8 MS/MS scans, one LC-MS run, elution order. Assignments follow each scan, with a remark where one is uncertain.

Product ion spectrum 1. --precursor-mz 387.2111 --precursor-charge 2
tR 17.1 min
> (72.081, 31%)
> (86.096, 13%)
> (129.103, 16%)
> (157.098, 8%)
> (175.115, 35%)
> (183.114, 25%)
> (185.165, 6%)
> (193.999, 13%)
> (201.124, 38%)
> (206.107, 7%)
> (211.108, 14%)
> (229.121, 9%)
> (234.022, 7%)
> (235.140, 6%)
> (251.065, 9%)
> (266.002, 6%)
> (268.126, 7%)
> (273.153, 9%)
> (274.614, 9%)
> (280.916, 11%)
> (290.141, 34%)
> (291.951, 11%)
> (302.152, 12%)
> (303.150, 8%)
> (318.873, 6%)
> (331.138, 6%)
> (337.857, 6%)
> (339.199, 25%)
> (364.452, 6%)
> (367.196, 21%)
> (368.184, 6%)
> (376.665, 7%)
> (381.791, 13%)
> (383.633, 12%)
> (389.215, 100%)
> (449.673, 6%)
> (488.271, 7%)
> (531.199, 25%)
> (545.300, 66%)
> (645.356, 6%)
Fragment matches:
| m/z | ion |
|---|---|
| 175.12 | y1 |
| 290.14 | y2 |
| 389.22 | y3 |
| 488.27 | y4 |
| 545.30 | y5 |
| 273.15 | y5^2 |
| 229.12 | b2 |
| 211.11 | b2-18 |
| 268.13 | b3-18 |
| 367.20 | b4-18 |
| 201.12 | a2 |
| 129.10 | int. VG-28 |
| 157.10 | int. VG |
| 72.08 | imm. V |
Candidates:
1) EVGVVDR [0.35]

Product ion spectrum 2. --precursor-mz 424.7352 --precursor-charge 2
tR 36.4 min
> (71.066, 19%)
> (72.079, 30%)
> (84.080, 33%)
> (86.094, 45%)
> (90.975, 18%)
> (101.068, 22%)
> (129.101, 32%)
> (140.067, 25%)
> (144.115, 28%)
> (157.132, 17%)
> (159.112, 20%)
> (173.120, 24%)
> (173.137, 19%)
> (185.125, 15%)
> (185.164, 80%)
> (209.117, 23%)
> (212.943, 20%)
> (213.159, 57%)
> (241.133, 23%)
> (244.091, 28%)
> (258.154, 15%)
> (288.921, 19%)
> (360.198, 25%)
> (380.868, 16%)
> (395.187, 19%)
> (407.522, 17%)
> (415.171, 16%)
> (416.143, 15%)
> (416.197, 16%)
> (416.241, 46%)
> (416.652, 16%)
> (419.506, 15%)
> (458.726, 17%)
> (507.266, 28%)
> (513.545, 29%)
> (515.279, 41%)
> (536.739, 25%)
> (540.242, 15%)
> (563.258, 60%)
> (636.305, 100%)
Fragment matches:
| m/z | ion |
|---|---|
| 360.20 | y3 |
| 507.27 | y4 |
| 636.31 | y5 |
| 213.16 | b2 |
| 185.16 | a2 |
| 72.08 | imm. V |
| 86.09 | imm. L/I |
Candidates:
1) VIEFNAR [0.40]

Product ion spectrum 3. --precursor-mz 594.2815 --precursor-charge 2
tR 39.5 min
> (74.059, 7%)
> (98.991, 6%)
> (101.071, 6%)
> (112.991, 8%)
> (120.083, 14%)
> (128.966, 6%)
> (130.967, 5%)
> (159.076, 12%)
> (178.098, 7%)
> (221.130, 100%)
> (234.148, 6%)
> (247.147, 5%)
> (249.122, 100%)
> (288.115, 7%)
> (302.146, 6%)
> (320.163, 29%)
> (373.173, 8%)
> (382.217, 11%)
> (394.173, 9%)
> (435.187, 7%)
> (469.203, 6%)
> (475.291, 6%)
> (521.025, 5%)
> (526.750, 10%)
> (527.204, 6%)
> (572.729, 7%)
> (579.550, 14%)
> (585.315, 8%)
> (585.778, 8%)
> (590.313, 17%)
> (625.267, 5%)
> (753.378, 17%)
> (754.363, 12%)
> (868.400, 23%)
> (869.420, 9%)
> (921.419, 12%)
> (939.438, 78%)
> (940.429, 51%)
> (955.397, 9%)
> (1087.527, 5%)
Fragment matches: none made
Candidates: no peptide assigned

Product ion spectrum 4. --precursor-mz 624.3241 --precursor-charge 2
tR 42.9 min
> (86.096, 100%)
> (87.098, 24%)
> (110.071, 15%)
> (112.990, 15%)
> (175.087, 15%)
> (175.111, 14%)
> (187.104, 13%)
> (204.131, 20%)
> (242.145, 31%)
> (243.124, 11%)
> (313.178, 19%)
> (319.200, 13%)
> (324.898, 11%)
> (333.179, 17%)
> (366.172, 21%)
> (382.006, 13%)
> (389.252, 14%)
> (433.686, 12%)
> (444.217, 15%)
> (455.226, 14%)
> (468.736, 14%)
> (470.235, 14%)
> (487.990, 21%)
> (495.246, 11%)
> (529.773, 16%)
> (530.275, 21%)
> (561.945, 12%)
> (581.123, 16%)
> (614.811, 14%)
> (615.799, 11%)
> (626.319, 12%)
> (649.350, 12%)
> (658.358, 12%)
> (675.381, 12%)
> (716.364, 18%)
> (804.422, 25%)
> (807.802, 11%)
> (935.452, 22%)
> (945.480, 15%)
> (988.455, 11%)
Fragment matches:
| m/z | ion |
|---|---|
| 389.25 | y3 |
| 675.38 | y6 |
| 804.42 | y7 |
| 935.45 | y8 |
| 658.36 | y6-17 |
| 495.25 | y9-17^2 |
| 86.10 | imm. L/I |
| 87.10 | imm. L/I 13C |
Candidates:
1) GAIAMEQSATLR [0.90]

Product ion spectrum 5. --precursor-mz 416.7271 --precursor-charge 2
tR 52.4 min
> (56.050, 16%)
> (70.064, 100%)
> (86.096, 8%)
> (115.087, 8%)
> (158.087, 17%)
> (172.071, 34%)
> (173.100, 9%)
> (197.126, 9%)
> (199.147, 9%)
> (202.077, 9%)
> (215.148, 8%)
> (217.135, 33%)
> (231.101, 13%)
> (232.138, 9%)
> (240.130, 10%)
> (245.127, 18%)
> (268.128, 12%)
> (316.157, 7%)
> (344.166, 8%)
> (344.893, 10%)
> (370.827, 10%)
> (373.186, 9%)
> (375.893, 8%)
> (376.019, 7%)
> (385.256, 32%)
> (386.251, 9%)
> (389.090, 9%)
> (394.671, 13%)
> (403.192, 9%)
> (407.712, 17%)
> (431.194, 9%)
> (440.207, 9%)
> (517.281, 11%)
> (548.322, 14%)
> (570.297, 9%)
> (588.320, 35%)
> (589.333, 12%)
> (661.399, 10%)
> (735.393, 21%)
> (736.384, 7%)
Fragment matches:
| m/z | ion |
|---|---|
| 517.28 | y4 |
| 588.32 | y5 |
| 735.39 | y6 |
| 245.13 | b2 |
| 373.19 | b4 |
| 344.17 | y2-17 |
| 217.14 | a2 |
| 407.71 | precursor-18^2 |
| 70.06 | imm. P |
Candidates:
1) PFAGVWR [0.80]

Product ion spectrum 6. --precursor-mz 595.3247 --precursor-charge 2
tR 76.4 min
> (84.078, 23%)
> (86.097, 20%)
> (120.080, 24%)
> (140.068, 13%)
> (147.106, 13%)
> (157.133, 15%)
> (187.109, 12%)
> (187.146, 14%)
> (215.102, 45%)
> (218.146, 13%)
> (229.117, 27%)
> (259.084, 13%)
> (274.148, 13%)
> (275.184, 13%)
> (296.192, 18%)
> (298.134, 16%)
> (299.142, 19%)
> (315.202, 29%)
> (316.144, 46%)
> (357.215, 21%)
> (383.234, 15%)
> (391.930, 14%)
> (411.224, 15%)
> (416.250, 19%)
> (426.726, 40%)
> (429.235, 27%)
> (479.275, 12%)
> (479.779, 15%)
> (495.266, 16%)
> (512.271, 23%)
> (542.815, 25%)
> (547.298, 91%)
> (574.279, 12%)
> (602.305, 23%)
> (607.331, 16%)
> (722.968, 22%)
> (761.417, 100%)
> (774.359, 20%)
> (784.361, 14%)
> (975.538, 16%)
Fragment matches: none made
Candidates: no confident match

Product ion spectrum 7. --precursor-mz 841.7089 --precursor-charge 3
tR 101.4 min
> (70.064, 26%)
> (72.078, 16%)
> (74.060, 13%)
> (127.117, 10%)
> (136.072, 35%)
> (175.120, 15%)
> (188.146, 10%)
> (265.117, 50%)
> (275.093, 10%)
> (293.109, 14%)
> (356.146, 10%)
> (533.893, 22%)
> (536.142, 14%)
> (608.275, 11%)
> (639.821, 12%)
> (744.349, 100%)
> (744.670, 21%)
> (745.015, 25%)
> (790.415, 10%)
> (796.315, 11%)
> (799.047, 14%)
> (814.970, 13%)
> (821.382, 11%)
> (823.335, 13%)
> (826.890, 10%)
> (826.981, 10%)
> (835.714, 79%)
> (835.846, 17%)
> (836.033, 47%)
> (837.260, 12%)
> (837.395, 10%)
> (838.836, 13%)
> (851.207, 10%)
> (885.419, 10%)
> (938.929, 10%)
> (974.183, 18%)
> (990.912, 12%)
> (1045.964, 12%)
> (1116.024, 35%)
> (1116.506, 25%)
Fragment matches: none made
Candidates: no peptide assigned

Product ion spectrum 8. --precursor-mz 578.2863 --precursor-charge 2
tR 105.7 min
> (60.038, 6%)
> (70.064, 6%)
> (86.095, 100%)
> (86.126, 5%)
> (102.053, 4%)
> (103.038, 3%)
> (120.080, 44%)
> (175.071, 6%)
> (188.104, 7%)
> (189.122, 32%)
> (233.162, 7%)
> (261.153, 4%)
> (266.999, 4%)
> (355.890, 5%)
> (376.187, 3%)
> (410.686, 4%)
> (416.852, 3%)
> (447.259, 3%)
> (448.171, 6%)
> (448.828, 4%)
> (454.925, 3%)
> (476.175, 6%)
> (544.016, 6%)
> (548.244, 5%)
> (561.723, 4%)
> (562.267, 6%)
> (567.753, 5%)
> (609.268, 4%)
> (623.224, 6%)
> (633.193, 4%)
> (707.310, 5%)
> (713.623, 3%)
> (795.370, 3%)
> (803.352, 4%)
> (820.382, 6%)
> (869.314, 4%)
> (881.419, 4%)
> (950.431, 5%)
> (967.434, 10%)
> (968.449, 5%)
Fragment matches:
| m/z | ion |
|---|---|
| 189.12 | y2 |
| 175.07 | b2 |
| 707.31 | b7 |
| 820.38 | b8 |
| 967.43 | b9 |
| 476.18 | b5-17 |
| 803.35 | b8-17 |
| 950.43 | b9-17 |
| 376.19 | int. DLF |
| 86.10 | imm. L/I |
| 120.08 | imm. F |
Candidates:
1) SSGNFVDLFLG [0.50]

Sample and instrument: Sample species: Haloferax mediterranei ATCC 33500. Recorded for this sample: strain: R-4 (ATCC 33500); material: membrane fraction (detergent micelles); genotype: wild type; treatment: anaerobic with 50 mM nitrate (denitrifying); time: 6 days anaerobic incubation; medium: 20% salt water with 0.5% yeast extract; extract: Triton X-100 solubilised membrane proteins; method: reversed-phase peptide LC, positive ESI QTOF, Auto MS/MS. The protein sample was treated with trypsin for digestion. Peptide fragmentation: CID.